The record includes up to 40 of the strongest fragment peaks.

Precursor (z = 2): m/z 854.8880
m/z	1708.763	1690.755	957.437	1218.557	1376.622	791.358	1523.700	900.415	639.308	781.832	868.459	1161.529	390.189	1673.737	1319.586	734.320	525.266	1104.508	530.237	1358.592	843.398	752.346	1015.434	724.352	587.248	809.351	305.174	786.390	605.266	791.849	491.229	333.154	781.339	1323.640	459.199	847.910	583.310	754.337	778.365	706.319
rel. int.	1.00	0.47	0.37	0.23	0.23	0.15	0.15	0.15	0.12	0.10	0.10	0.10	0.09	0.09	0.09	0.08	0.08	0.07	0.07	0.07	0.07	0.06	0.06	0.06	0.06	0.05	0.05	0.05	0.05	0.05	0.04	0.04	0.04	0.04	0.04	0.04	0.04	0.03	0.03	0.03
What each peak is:
b_4 333.154
b_6 491.229
y_5 525.266
b_7-H2O 530.237
b_8-H2O 587.248
b_8 605.266
y_7 639.308
b_9-H2O 734.320
b_9 752.346
y_8 786.390
b_10-H2O 791.358
b_10 809.351
y_9 843.398
y_10 900.415
y_11 957.437
y_12 1104.508
y_13 1161.529
y_14 1218.557
y_15 1319.586
y_16-H2O 1358.592
y_16 1376.622
y_17 1523.700
precursor 1708.763
First choice: AGGFGTGGFGGGFGGSFSGK 99%
PTMs: none | Elemental formula: C77H105N21O24 | Bonds covered: 12 of 19 | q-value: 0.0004 | Protein: Keratin, type II cytoskeletal 4 (KRT4, P19013) | Location: 77-96 | Termini: one end was not made by the enzyme | Order not shown by the fragments: A1-G3, S16-K20

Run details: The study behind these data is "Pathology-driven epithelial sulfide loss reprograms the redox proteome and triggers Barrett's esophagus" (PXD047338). The sample was sourced from Homo sapiens. Sample conditions: material: esophageal biopsy. Digestion protease: trypsin. Data acquired on timsTOF Pro 2.